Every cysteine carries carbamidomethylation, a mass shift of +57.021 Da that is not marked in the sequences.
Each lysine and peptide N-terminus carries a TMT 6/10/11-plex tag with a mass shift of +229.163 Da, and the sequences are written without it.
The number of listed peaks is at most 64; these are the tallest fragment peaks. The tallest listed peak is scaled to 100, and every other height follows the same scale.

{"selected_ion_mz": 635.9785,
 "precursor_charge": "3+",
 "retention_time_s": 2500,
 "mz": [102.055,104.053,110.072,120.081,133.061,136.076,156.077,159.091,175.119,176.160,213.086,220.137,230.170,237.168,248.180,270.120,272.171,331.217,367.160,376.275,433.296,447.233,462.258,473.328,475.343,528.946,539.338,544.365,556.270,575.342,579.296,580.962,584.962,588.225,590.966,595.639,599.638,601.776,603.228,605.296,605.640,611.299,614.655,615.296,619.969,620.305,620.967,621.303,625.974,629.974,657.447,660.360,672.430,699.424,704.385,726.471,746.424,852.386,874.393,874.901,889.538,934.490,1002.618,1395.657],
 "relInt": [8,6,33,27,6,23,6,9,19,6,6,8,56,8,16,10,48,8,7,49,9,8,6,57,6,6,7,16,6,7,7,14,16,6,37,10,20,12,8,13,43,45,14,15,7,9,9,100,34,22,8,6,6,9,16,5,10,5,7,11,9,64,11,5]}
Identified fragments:
* 376.275 = y1 +K
* 473.328 = y2 +P
* 237.168 = y2++
* 544.365 = y3 +A
* 657.447 = y4 +I
* 601.776 = y8++
* 331.217 = b1 +T
* 462.258 = b2 +M
* 575.342 = b3 +L
* 704.385 = b4 +E
* 447.233 = y6-H2O++
* 629.974 = precursor-H2O+++
* 102.055 = imm. E
* 104.053 = imm. M
* 230.170 = tag ion
Sequence: TMLEMCSEIAPK with a calcium ion in place of two protons (+37.947 Da) (unlocalised) [probable, 90%]
Protein: cytochrome-c3 hydrogenase (DQK91_07030, A0A6P1ZIM3)
Species: Oceanidesulfovibrio marinus

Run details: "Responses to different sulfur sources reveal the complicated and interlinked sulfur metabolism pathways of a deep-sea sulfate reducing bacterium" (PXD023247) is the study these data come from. The material is from Oceanidesulfovibrio marinus. Experimental condition: run type: fraction series; strain: CS1; material: cells. The proteins were cleaved with trypsin. Spectra from Q Exactive Plus, fragmentation method HCD.